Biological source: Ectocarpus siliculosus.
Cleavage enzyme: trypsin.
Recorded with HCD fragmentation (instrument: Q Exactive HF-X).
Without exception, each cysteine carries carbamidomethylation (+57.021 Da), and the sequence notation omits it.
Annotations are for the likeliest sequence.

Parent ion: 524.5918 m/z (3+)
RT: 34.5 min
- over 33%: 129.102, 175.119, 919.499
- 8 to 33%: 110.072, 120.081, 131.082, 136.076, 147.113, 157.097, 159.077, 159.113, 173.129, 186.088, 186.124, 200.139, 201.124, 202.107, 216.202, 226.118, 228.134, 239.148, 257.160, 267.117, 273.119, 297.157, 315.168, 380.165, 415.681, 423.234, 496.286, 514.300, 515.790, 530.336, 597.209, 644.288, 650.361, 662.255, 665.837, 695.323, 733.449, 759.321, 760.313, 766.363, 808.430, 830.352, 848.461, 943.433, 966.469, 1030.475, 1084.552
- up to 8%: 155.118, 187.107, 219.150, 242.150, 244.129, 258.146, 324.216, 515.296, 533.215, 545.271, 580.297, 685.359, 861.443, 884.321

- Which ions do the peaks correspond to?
  175.119 [y1 +R], 644.288 [y5], 759.321 [y6 +N[Deamidated]], 380.165 [y6++], 830.352 [y7 +A], 415.681 [y7++], 943.433 [y8 +L], 1030.475 [y9 +S], 157.097 [b2 +VG], 244.129 [b3 +S], 315.168 [b4 +A], 580.297 [y5-CH4SO], 695.323 [y6-CH4SO], 766.363 [y7-CH4SO], 966.469 [y9-CH4SO], 226.118 [b3-H2O], 297.157 [b4-H2O], 129.102 [a2], 273.119 [int. SAN], 110.072 [imm(H)]

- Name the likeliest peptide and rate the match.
  VGSANLSLAN[Deamidated]GM[Oxidation]QHR (high, 95%)

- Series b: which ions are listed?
  b2, b3 and b4.

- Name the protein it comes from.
  Uncharacterized protein (Esi_0189_0025, D7FPF1), residues 286 to 300.

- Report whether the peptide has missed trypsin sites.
  Missed sites: 0.

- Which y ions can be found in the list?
  y1, y5, y6, y7, y8 and y9.